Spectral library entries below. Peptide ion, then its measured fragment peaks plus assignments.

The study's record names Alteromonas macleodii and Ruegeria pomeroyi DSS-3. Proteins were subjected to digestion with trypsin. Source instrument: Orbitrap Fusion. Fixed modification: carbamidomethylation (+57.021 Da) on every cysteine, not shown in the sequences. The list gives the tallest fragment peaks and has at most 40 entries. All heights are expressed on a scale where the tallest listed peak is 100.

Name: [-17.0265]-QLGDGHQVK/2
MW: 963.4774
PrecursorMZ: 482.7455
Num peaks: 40
153.102 26
175.119 38
187.071 14
197.128 88 a2
201.105 21
225.123 48 b2
232.140 47
234.145 15
246.155 14
246.181 18 y2
251.151 23
284.663 28 y5^2
319.172 14
323.146 15 GHQ internal
331.199 54
342.176 18 y6^2
351.166 17
356.228 16 y3-H2O
357.213 17 y3-NH3
366.179 26
370.688 37 y7^2
374.239 19 y3
386.214 34
473.738 17 prec-H2O^2
495.193 16
563.258 25 a6
568.319 40 y5
575.276 19
591.250 25 b6
594.258 15
608.278 19
678.320 100
686.313 15
690.290 14
691.304 14
704.315 14
719.306 39 b7
737.354 38
740.367 28 y7
868.396 23
Confidence: 99%

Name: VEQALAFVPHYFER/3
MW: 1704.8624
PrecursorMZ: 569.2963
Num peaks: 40
155.081 13
157.133 20 AL-CO internal
158.092 12 y1-NH3
159.091 14
171.112 25
175.119 47 y1
185.129 19 AL internal
185.164 13
187.144 59
197.128 13
200.103 15 QA internal
201.123 92 a2
215.138 33
219.112 14 AF internal
219.149 13
221.128 15
229.118 36 b2
235.121 19 PH internal
240.097 19
249.123 14
256.165 13 ALA internal
311.136 14 YF internal
313.187 14 QAL internal
357.174 15 b3
367.198 13
376.180 19 y5^2
405.225 21
424.705 39 y6^2
552.296 31
614.294 20 y4
653.342 80
772.342 25
805.430 12
822.415 13
823.446 33
848.403 100 y6
942.451 14
947.478 19 y7
1094.536 15 y8
1165.565 19 y9
Confidence: 99%

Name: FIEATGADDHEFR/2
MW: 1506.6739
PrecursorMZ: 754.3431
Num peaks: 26
155.081 8 AT-H2O internal
173.092 5 AT internal
175.119 26 y1
201.087 27 EA internal
218.149 6
219.079 9
233.164 100 a2
247.074 11
261.159 46 b2
284.124 7
289.187 9
294.180 26
314.171 11 IEA internal
322.187 22 y2
390.203 12 b3
588.287 36 y4
606.260 8
703.316 22 y5
713.355 29
946.396 40 y8
1047.444 37 y9
1082.602 11
1118.487 34 y10
1229.518 11 y11-H2O
1230.541 11
1247.527 56 y11
Confidence: 99%